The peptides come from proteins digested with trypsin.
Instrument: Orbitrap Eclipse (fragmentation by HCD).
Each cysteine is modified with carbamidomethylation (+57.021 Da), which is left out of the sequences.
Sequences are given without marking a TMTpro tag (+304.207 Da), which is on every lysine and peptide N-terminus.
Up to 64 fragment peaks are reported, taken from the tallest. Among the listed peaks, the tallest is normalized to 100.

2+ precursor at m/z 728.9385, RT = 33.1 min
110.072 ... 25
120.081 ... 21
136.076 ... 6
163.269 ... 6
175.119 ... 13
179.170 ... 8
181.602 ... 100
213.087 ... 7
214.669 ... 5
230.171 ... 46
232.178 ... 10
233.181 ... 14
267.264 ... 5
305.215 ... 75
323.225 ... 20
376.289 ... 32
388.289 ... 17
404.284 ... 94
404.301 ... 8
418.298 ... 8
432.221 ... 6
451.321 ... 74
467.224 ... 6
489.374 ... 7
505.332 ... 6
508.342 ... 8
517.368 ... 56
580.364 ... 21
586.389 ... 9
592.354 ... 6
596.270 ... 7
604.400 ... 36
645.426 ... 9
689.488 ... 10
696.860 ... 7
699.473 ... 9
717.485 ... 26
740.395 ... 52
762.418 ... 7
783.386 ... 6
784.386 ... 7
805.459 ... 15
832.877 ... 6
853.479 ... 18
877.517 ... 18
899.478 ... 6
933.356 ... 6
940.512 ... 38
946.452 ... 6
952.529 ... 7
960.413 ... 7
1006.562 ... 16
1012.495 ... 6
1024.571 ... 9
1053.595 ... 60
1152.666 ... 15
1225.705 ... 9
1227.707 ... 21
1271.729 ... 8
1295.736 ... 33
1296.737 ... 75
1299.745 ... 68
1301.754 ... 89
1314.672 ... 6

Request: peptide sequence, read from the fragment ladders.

Precursor at m/z 728.9385 and 2+, hence neutral mass 1455.862 Da.

Series: y; read from: C-terminus; start: water plus a proton (19.018):
y1 451.321: +432.303 = K(+304.21)
y2 580.364: +129.043 = E
y3 740.395: +160.031 = C(+57.02)
y4 853.479: +113.084 = L/I
y5 940.512: +87.033 = S
y6 1053.595: +113.083 = L/I
What is left from the last y ion to MH+: 403.27 = V with the terminal +304.21

The b ions, taken from the N-terminus, build up from a proton (1.007):
b1 404.284: +403.277 = V with the terminal +304.21
b2 517.368: +113.084 = L/I
b3 604.400: +87.032 = S
b4 717.485: +113.085 = L/I
b5 877.517: +160.032 = C(+57.02)
b6 1006.562: +129.045 = E
The gap from the last b ion to the whole peptide (MH+, less water) is 432.30, which corresponds to K(+304.21)

The peptide in the match is VLSLCEK, at 1455.862 Da by calculation. Caveat: nothing in these steps tells L from I.

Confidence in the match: secure
Fragment matches: 305.215 (whole tag), 376.289 (a1), 404.284 (b1), 451.321 (y1), 489.374 (a2), 517.368 (b2), 580.364 (y2), 586.389 (b3-H2O), 604.400 (b3), 689.488 (a4), 699.473 (b4-H2O), 717.485 (b4), 740.395 (y3), 853.479 (y4), 877.517 (b5), 940.512 (y5), 1006.562 (b6), 1053.595 (y6)